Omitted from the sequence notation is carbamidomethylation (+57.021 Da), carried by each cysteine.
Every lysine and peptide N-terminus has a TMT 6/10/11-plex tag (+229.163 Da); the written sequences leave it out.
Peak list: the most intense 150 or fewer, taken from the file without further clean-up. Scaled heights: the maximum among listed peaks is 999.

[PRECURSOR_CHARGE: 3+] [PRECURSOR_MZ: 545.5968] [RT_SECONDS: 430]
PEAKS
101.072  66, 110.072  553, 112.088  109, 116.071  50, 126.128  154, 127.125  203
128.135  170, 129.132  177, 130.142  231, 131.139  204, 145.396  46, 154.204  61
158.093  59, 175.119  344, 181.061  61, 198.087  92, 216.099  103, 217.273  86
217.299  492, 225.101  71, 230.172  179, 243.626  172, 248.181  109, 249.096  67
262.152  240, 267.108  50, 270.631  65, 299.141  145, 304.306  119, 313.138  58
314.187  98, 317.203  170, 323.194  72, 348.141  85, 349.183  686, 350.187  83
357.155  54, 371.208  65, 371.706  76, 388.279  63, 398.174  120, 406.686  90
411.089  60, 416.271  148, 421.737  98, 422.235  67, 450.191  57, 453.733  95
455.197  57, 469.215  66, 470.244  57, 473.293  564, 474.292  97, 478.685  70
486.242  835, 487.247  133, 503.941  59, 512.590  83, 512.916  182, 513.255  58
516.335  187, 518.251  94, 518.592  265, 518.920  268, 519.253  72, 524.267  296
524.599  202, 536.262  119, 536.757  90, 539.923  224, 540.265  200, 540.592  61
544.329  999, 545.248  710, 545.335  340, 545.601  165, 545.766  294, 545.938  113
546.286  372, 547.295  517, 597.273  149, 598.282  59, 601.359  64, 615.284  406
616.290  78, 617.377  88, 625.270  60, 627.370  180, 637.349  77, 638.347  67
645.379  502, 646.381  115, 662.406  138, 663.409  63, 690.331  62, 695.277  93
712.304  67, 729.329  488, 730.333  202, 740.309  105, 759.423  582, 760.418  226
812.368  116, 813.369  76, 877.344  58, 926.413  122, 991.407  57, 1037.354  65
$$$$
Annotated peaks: 486.242 y4; 349.183 y3; 759.423 b6; 473.293 b3; 110.072 imm(H); 645.379 b5; 729.329 y6; 615.284 y5; 175.119 y1; 524.267 parent-CH4SO+++; 262.152 y2; 130.142 reporter ion; 539.923 parent-NH3+++; 131.139 reporter ion; 127.125 reporter ion; 524.599 parent-CH4SO+++ isotope; 730.333 y6 isotope; 627.370 b5-H2O; 230.172 whole tag; 129.132 reporter ion; 243.626 y4++; 128.135 reporter ion; 317.203 b1; 545.601 parent+++; 126.128 reporter ion; 597.273 y5-H2O; 416.271 b2; 299.141 y5-H2O++; 487.247 y4 isotope; 926.413 y8-CH4SO; 812.368 y7-CH4SO; 646.381 b5 isotope; 545.938 parent+++ isotope; 112.088 imm(R-NH3); 216.099 TN internal; 474.292 b3 isotope; 198.087 TN-H2O internal; 350.187 y3 isotope; 616.290 y5 isotope; 813.369 y7-CH4SO isotope; 225.101 HS internal; 712.304 y6-NH3; 469.215 y4-NH3; 388.279 a2; 158.093 y1-NH3; 598.282 y5-H2O isotope; 267.108 EH internal
Possible identities:
* SVGATNM(ox)NEHSSR, 99%
Modifications: oxidation on M7 | Chemical formula: C61[13C]4H108N21[15N]O25S | Mass error: +0.3 ppm | Share of listed intensity explained: 54% | Bonds covered: 11 of 12 | Neutral mass: 1633.769 Da

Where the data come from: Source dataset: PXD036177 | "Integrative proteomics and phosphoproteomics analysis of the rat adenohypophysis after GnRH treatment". Source species: Rattus norvegicus. Sample details: material: adenohypophysis; multiplexed conditions: negative control and GnRH (gonadorelin) treated. Proteolytic enzyme: trypsin. Note that the data were acquired on Q Exactive HF with HCD fragmentation.